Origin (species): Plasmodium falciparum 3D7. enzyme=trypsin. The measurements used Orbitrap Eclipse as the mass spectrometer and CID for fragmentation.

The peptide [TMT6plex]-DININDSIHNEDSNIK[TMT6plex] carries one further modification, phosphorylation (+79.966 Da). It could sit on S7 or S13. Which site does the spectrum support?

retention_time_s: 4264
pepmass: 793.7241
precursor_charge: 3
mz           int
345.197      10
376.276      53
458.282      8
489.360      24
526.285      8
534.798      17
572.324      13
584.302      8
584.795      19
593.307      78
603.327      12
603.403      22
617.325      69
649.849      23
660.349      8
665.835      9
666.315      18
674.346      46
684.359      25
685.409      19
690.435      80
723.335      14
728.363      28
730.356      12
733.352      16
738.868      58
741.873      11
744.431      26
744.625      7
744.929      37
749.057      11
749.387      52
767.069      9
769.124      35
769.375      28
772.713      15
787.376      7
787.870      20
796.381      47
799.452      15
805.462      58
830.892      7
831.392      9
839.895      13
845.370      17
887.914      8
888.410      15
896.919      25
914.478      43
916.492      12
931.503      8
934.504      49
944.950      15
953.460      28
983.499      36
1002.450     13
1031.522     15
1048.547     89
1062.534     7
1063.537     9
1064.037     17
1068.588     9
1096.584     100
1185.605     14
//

The site is S7: [TMT6plex]-DININDS[Phospho]IHNEDSNIK[TMT6plex]. The evidence from y8++ at 593.307, y4+ at 690.435 and y7+ at 1048.547 fits S7 and not S13.

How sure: 0.99
Marked peaks:
y1+	376.276
y2+	489.360
y3+	603.403
y4+	690.435
y5+	805.462
y6+	934.504
y7+	1048.547
y8+	1185.605
y8++	593.307
y9++	649.849
y10++	733.352
b1+	345.197
b2+	458.282
b3+	572.324
b4+	685.409
b5+	799.452
b6+	914.478
b9++	666.315
b10++	723.335
b12++	845.370
b15++	1002.450
y6-H2O+	916.492
y7-NH3+	1031.522
y8-H2O++	584.302
y8-NH3++	584.795
y10-H3PO4++	684.359
y11-H3PO4++	741.873
b7-H3PO4+	983.499
b8-H3PO4+	1096.584
b9-H3PO4++	617.325
b10-H3PO4++	674.346
b11-H3PO4++	738.868
b12-H3PO4++	796.381
b13-H3PO4++	839.895
b14-H3PO4++	896.919
b15-H3PO4++	953.460